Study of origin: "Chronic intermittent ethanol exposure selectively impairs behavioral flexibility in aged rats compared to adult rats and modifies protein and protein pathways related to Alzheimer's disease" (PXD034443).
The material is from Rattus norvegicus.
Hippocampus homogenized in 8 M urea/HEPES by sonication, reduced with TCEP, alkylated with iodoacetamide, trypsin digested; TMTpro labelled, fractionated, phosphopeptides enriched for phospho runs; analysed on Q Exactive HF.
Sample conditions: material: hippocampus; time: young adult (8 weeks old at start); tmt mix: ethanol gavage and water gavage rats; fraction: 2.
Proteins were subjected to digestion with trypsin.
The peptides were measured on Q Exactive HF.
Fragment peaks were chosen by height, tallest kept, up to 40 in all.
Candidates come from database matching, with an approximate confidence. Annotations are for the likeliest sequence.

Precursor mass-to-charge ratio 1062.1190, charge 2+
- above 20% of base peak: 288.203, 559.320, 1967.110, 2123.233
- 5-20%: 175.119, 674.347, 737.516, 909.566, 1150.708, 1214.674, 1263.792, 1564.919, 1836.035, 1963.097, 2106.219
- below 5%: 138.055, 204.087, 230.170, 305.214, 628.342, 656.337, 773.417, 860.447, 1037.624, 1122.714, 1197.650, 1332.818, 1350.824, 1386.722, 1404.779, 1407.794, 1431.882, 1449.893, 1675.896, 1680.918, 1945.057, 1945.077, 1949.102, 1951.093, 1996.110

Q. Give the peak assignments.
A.
m/z 175.119: y1+
m/z 288.203: y2+
m/z 559.320: y5+
m/z 674.347: y6+
m/z 773.417: y7+
m/z 860.447: y8+
m/z 1214.674: y11+
m/z 1386.722: y13+
m/z 737.516: b1+
m/z 909.566: b3+
m/z 1037.624: b4+
m/z 1150.708: b5+
m/z 1263.792: b6+
m/z 1350.824: b7+
m/z 1449.893: b8+
m/z 1564.919: b9+
m/z 1836.035: b12+
m/z 656.337: y6-H2O+
m/z 1197.650: y11-NH3+
m/z 1332.818: b7-H2O+
m/z 1431.882: b8-H2O+
m/z 1122.714: a5+
m/z 2123.233: p+
m/z 305.214: tag ion

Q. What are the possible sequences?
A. [TMTpro]-K[TMTpro]GDQILSVN[Deamidated]GVDLR
Conf.: high
Lower-ranked matches: none in contention

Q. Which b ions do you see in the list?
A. b1, b3, b4, b5, b6, b7, b8, b9 and b12.

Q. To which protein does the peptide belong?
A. Disks large homolog 4 (Dlg4, P31016), residues 355 to 368.